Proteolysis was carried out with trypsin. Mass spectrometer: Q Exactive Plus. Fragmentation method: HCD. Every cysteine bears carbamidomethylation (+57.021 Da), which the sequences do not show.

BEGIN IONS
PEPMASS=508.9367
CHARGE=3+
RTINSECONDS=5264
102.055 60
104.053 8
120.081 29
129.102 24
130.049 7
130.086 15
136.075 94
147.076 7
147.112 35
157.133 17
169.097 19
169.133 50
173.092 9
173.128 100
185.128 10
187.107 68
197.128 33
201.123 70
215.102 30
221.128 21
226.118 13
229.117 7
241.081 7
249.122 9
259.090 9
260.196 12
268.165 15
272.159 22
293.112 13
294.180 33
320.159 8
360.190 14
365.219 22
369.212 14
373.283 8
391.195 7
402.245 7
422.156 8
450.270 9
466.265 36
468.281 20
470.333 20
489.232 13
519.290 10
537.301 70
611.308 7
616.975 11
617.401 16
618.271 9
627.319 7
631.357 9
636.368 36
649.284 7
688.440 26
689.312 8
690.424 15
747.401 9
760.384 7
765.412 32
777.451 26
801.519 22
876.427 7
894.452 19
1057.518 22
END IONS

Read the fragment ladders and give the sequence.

Charge 3+ and m/z 508.9367 put the neutral mass of the precursor at 1523.788 Da.

Here is the y series, read from the C-terminus and starting from water plus a proton (19.018):
y1 147.112: +128.094 = K
y2 294.180: +147.068 = F
y3 365.219: +71.039 = A
y4 466.265: +101.046 = T
y5 537.301: +71.036 = A
y6 636.368: +99.067 = V
y7 765.412: +129.044 = E
y8 894.452: +129.040 = E
y9 1057.518: +163.066 = Y
Beyond the last y ion, up to the whole peptide (MH+): 467.28 = unidentified residues

The b ions, taken from the N-terminus, build up from a proton (1.007):
b2 201.123: +200.116 = a gap, perhaps L/I + S, or T + V
b3 272.159: +71.036 = A
b4 369.212: +97.053 = P
b5 468.281: +99.069 = V
b7 760.384: +292.103 = a gap, perhaps E + Y

Combined: [gap 200.116]APVYEEVATAFK. These steps give only the mass of each gap.

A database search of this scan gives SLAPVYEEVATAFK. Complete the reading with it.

The gap of 200.116 is SL, calculated 200.116.
Calculated mass 1523.787 Da; observed 1523.788 Da.

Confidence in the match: very strong, 99%
Peak assignments:
- 173.128: a2
- 136.075: imm(Y)
- 201.123: b2
- 537.301: y5
- 102.055: imm(E)
- 169.133: PV-CO internal
- 466.265: y4
- 636.368: y6
- 147.112: y1
- 294.180: y2
- 197.128: PV internal
- 765.412: y7
- 120.081: imm(F)
- 129.102: y1-H2O
- 272.159: b3
- 1057.518: y9
- 365.219: y3
- 468.281: b5
- 169.097: AP internal
- 894.452: y8
- 157.133: LA-CO internal
- 268.165: APV internal
- 130.086: y1-NH3
- 360.190: PVY internal
- 369.212: b4
- 293.112: YE internal
- 489.232: PVYE internal
- 185.128: LA internal
- 519.290: y5-H2O
- 173.092: AT internal
- 747.401: y7-H2O
- 618.271: PVYEE internal
- 450.270: b5-H2O
- 259.090: EE internal
- 320.159: TAF internal
- 422.156: YEE internal
- 760.384: b7
- 241.081: EE-H2O internal
- 229.117: EV internal
- 391.195: ATAF internal
- 627.319: y11++
Further peaks fit a co-eluting peptide: DVIAFPILK, 2+, precursor 508.31. Ions: b2 215.102, y2 260.196, y3 373.283, y4 470.333, y5 617.401, y6 688.440, y7 801.519